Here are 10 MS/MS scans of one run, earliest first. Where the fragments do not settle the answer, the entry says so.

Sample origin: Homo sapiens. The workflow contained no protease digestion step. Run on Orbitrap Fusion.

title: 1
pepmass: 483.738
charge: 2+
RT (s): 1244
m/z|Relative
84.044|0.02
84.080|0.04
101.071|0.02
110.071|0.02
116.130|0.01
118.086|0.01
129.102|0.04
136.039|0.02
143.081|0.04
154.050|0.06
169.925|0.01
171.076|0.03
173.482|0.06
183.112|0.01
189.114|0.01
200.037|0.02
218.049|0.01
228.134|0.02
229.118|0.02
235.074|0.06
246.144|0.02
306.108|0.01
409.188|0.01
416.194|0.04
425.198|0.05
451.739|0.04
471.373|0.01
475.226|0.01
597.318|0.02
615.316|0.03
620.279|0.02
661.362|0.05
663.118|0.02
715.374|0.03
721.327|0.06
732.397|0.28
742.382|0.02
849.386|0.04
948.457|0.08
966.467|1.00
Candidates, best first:
1. SM[Oxidation]ASRATQV - 99%
Fragment assignments:
84.044	immonium Q-NH3
101.071	immonium Q
118.086	y1
171.076	b2-CH4SO
228.134	y2-H2O
229.118	y2-NH3
235.074	b2
246.144	y2
306.108	b3
416.194	b8-H2O++
425.198	b8++
451.739	precursor-CH4SO++
475.226	precursor-NH3++
620.279	b6
661.362	y6
715.374	y7-NH3
721.327	b7
732.397	y7
849.386	b8
966.467	precursor

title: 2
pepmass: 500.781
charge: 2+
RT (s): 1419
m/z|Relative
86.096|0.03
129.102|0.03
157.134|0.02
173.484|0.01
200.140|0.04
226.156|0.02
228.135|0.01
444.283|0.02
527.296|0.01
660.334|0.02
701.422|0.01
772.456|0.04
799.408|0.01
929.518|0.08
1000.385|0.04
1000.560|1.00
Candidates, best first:
1. ALRGEVERA - 90%
Fragment assignments:
86.096	immonium L/I
157.134	a2
527.296	b5
660.334	y6
799.408	y7-NH3
929.518	y8
1000.560	precursor

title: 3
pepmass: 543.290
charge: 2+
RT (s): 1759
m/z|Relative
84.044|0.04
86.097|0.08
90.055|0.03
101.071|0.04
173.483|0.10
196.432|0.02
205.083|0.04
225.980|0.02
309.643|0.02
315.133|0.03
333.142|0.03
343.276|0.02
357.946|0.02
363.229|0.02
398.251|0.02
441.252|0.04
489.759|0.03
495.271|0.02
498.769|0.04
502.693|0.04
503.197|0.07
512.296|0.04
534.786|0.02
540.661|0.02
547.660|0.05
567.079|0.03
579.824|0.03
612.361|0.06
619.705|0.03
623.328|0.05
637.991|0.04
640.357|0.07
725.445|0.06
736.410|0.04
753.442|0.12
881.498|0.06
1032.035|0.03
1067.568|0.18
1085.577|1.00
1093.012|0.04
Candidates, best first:
1. QLRNQIQDA - 99%
Fragment assignments:
84.044	immonium Q-NH3
86.097	immonium L/I
90.055	y1
101.071	a1
205.083	y2
315.133	y3-H2O
333.142	y3
398.251	b3
441.252	b7++
489.759	b8-H2O++
495.271	b4-NH3
498.769	b8++
512.296	b4
534.786	precursor-NH3++
612.361	a5
623.328	b5-NH3
640.357	b5
725.445	a6
736.410	b6-NH3
753.442	b6
881.498	b7
1085.577	precursor

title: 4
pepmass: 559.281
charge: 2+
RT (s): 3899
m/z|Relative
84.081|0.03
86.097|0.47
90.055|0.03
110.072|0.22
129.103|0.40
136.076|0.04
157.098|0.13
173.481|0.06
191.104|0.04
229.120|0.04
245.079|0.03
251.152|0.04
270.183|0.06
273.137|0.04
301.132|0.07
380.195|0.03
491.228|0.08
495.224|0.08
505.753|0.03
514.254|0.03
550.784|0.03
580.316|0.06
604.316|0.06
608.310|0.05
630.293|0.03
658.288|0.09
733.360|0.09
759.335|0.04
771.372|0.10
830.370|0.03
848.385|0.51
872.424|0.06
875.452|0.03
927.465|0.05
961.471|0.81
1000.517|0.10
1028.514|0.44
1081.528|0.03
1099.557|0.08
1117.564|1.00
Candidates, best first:
1. GVIDELHYTA - 99%
Fragment assignments:
86.097	immonium L/I
90.055	y1
110.072	immonium H
129.103	a2
136.076	immonium Y
157.098	b2
191.104	y2
229.120	ID internal
245.079	DE internal
251.152	LH internal
270.183	b3
273.137	HY-CO internal
301.132	HY internal
380.195	ELH internal
491.228	y4
495.224	DELH internal
505.753	b9-H2O++
514.254	b5
604.316	y5
733.360	y6
830.370	y7-H2O
848.385	y7
927.465	b8
961.471	y8
1000.517	a9
1028.514	b9
1117.564	precursor

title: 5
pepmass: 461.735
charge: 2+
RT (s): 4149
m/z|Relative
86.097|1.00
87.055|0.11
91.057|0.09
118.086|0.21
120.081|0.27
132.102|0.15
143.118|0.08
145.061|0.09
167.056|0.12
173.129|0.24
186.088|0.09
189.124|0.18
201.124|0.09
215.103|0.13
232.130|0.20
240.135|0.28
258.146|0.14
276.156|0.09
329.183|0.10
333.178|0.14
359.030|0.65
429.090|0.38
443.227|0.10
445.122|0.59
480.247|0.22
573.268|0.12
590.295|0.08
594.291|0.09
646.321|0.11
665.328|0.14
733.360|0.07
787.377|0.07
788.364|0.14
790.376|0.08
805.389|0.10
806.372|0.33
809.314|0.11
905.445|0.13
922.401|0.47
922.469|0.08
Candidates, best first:
1. GSIANFTNV - 99%
Fragment assignments:
86.097	immonium L/I
87.055	immonium N
118.086	y1
120.081	immonium F
145.061	b2
186.088	AN internal
215.103	y2-NH3
232.130	y2
240.135	b3-H2O
258.146	b3
329.183	b4
333.178	y3
443.227	b5
480.247	y4
573.268	b6-NH3
590.295	b6
594.291	y5
665.328	y6
787.377	b8-H2O
788.364	b8-NH3
805.389	b8
922.469	precursor
Likely co-fragmented peptide: SLAQM[Oxidation]VSGL (2+), giving y1 132.102, y2 189.124, b2 201.124, y3 276.156, b6 646.321, b7 733.360, b8 790.376

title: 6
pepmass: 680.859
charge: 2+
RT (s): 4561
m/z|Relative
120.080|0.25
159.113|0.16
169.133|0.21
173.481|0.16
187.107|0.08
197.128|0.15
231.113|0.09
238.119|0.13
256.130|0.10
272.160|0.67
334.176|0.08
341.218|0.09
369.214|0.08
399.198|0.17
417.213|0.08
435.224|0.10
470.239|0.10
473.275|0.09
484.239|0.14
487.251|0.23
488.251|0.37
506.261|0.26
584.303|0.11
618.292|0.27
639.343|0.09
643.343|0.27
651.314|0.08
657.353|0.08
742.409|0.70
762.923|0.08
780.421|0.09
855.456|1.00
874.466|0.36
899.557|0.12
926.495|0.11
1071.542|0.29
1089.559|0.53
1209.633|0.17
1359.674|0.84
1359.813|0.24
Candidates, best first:
1. SVFTAPTGISQPVG - 99%
Fragment assignments:
120.080	immonium F
159.113	a2
169.133	PV-CO internal
187.107	b2
197.128	PV internal
238.119	PTG-H2O internal
256.130	PTG internal
272.160	y3
334.176	b3
369.214	PTGI internal
417.213	b4-H2O
435.224	b4
487.251	y5
488.251	b5-H2O
506.261	b5
584.303	PTGISQ internal
639.343	y7-H2O
657.353	y7
855.456	y9
874.466	b9
926.495	y10
1071.542	b11-H2O
1089.559	b11

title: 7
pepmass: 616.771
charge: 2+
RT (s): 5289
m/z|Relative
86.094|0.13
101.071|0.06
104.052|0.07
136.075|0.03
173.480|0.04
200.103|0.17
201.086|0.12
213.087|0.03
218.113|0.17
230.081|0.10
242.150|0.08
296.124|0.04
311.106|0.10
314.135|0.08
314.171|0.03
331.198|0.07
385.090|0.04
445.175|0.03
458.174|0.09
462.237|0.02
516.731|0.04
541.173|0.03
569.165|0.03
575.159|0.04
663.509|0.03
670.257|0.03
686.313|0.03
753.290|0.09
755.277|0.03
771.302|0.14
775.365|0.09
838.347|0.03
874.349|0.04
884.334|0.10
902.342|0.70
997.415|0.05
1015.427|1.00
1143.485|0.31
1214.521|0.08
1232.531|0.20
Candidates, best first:
1. YM[Oxidation]FPDTMLQA - 99%
Fragment assignments:
86.094	immonium L/I
101.071	immonium Q
104.052	immonium M
136.075	immonium Y
200.103	y2-H2O
201.086	y2-NH3
213.087	PD internal
218.113	y2
242.150	LQ internal
296.124	PDT-H2O internal
311.106	b2
314.135	PDT internal
314.171	y3-NH3
331.198	y3
445.175	PDTM internal
458.174	b3
462.237	y4
670.257	b5
686.313	PDTMLQ internal
753.290	b6-H2O
771.302	b6
775.365	y7
838.347	b7-CH4SO
874.349	a7
884.334	b7-H2O
902.342	b7
997.415	b8-H2O
1015.427	b8
1143.485	b9
1232.531	precursor

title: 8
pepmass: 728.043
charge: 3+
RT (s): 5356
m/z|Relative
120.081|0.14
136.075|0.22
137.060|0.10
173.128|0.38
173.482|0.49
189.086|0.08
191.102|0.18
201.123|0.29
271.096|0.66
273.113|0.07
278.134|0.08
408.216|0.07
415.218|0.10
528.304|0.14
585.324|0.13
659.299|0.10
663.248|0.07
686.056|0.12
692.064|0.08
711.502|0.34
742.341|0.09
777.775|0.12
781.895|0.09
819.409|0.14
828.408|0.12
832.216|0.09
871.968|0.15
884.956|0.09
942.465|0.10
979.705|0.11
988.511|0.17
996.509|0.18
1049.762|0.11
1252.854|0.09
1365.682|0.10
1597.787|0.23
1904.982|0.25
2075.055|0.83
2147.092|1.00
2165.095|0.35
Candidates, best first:
1. SLVDLGPPLM[Oxidation]EKQVFAYSTA - 90%
Fragment assignments:
120.081	immonium F
136.075	immonium Y
173.128	a2
189.086	ST internal
191.102	y2
201.123	b2
278.134	y3
415.218	b4
528.304	b5
585.324	b6
659.299	y6
996.509	b18++
1597.787	y14
1904.982	b17
2075.055	b19-H2O

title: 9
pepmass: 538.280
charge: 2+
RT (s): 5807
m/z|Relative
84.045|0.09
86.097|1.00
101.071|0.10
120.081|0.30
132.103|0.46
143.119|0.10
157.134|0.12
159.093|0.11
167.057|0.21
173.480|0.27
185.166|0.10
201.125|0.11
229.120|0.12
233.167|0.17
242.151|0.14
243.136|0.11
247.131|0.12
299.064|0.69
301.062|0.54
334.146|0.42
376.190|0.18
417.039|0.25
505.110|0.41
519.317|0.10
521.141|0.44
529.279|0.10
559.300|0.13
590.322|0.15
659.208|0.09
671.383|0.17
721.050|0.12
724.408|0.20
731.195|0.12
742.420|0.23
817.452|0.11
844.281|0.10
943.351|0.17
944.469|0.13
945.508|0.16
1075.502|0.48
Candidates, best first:
1. GLLESDLTDL - 50%
Fragment assignments:
84.045	immonium E-H2O
86.097	immonium L/I
132.103	y1
143.119	a2
229.120	y2-H2O
247.131	y2
529.279	precursor-H2O++
944.469	b9

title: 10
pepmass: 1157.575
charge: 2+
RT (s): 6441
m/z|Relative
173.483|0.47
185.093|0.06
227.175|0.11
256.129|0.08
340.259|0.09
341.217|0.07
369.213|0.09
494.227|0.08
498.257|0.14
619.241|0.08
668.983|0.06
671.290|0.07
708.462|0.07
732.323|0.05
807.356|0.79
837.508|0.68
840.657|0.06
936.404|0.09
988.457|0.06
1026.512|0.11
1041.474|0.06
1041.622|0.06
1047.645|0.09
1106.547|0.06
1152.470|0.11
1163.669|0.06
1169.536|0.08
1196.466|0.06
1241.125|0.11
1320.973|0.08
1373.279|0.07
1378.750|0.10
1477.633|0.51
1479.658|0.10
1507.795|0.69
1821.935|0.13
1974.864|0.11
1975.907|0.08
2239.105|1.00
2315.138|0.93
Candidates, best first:
1. LLLPTGLEPLDSEEPSETM[Oxidation]GLG - 90%
Fragment assignments:
185.093	PS internal
227.175	b2
256.129	PTG internal
340.259	b3
369.213	LPTG internal
494.227	y5
498.257	PTGLE internal
619.241	PSETM[Oxidation]G internal
671.290	PLDSEE internal
708.462	b7
807.356	y8
837.508	b8
936.404	y9
1047.645	b10
1152.470	y11
1378.750	b13
1477.633	y14
1507.795	b14
1974.864	y19
2239.105	b21